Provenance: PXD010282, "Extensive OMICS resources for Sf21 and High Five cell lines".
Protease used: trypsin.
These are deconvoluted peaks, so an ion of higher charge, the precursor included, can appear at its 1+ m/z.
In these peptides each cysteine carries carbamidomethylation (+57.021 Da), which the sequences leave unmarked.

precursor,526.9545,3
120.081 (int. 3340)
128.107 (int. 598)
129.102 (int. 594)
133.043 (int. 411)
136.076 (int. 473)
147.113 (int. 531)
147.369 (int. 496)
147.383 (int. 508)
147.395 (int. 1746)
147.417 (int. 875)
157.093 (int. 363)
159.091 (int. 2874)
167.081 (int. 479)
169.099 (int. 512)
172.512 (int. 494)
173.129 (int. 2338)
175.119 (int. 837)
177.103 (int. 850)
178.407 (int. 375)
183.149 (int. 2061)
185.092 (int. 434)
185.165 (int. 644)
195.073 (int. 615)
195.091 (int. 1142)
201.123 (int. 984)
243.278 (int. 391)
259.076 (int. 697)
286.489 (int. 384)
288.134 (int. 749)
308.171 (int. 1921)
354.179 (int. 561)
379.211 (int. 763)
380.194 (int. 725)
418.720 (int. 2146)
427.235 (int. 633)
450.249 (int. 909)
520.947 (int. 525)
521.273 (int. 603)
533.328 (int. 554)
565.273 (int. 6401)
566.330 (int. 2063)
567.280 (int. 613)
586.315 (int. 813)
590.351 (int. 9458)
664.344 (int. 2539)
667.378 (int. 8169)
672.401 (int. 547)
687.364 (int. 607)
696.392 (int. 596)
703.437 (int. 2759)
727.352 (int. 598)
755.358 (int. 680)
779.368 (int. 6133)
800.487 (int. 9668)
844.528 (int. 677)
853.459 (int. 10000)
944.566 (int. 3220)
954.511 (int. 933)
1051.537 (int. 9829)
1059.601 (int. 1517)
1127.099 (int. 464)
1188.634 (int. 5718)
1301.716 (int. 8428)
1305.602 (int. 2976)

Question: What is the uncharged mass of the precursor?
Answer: With 1.00728 as the proton mass, (m/z − 1.00728) × 3 = 1577.842 Da.

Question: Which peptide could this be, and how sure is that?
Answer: GHLAADVDPLGITTAK, 0.99

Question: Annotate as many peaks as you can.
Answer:
800.487 y8
590.351 y6
565.273 b6
779.368 b8
703.437 y7
664.344 b7
308.171 b3
195.091 b2
201.123 y2-NH3
450.249 b5
379.211 b4
521.273 p-NH3+++
129.102 y1-H2O
533.328 y5
147.113 y1
520.947 p-H2O+++

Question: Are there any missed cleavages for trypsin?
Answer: Zero.

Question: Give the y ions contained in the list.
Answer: y1, y5, y6, y7 and y8.